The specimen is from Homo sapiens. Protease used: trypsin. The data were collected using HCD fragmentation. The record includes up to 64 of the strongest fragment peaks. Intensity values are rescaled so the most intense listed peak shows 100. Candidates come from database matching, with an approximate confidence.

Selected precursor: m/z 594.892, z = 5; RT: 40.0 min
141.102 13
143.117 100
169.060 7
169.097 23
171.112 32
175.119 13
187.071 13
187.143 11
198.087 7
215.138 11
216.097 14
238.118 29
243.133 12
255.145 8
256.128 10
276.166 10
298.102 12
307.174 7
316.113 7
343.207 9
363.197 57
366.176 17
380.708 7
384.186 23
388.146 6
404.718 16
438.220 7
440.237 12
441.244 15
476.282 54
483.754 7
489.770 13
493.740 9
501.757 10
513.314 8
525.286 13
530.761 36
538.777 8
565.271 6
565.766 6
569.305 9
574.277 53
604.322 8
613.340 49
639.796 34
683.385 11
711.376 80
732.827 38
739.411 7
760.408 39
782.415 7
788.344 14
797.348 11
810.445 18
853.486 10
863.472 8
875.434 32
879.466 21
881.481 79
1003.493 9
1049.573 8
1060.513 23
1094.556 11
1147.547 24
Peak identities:
* 175.119 = y1 +R
* 276.166 = y2 +T
* 363.197 = y3 +S
* 476.282 = y4 +L
* 613.340 = y5 +H
* 307.174 = y5(2+)
* 760.408 = y6 +F
* 380.708 = y6(2+)
* 875.434 = y7 +D
* 438.220 = y7(2+)
* 1003.493 = y8 +Q
* 1060.513 = y9 +G
* 530.761 = y9(2+)
* 1147.547 = y10 +S
* 574.277 = y10(2+)
* 639.796 = y11(2+) +M
* 732.827 = y13(2+) +GE
* 797.348 = y14(2+) +E
* 171.112 = b2 +AV
* 513.314 = b5 +SVR
* 739.411 = b7 +PE
* 810.445 = b8 +A
* 881.481 = b9 +A
* 441.244 = b9(2+)
* 489.770 = b10(2+) +P
* 1049.573 = b11 +A
* 525.286 = b11(2+)
* 782.415 = b16(2+)
* 493.740 = y8-NH3(2+)
* 565.271 = y10-H2O(2+)
* 565.766 = y10-NH3(2+)
* 788.344 = y14-H2O(2+)
* 863.472 = b9-H2O
* 143.117 = a2
* 853.486 = a9
* 141.102 = internal AP-CO
* 169.060 = internal EG-H2O
* 169.097 = internal AP
* 187.071 = internal EG
* 198.087 = internal SQ-H2O
* 215.138 = internal LE-CO
* 216.097 = internal SQ
* 238.118 = internal PAS-H2O
* 243.133 = internal LE
* 256.128 = internal PAS
* 298.102 = internal EGE-H2O
* 316.113 = internal EGE
* 343.207 = internal SVR
* 384.186 = internal PASQ
* 388.146 = internal SGQD
Top candidate: AVSVRPEAAPASQLEGEMSGQDFHLSTR
Confidence in the match: 99%
Alternatives: none in contention
Modified residues: none | Formula: C125H200N38O44S | Calculated mass: 2969.4301 Da | Backbone bonds with an ion: 21 of 27 | Protein match: Probable tubulin polyglutamylase TTLL2 (TTLL2, Q9BWV7) | Position in protein: 475-502 | Taxon: Homo sapiens